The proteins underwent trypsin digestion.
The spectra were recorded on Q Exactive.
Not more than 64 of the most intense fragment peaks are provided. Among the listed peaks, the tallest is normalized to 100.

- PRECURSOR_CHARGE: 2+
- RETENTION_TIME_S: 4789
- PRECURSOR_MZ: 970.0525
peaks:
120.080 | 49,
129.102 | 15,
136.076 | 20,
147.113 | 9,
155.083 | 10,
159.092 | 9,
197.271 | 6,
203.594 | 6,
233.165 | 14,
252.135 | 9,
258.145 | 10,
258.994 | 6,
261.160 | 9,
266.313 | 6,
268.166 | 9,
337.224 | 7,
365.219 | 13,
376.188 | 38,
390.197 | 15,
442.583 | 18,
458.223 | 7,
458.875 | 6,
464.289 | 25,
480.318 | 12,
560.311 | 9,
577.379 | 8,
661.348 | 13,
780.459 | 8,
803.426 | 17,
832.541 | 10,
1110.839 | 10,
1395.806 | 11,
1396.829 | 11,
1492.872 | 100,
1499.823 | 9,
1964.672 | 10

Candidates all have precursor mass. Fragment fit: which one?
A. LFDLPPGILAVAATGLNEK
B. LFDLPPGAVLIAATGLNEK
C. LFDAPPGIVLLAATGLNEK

It is C, LFDAPPGIVLLAATGLNEK.

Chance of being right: 0.99
Peak identities:
120.08: imm(F)
129.10: y1-H2O
147.11: y1
155.08: int. PG
233.17: a2
252.14: int. PPG
258.15: y2-H2O
261.16: b2
268.17: int. PGI
365.22: int. PPGI
376.19: b3
390.20: y3
464.29: int. PPGIV
480.32: int. PGIVL
560.31: y5
661.35: y6
803.43: y8
1395.81: y14
1492.87: y15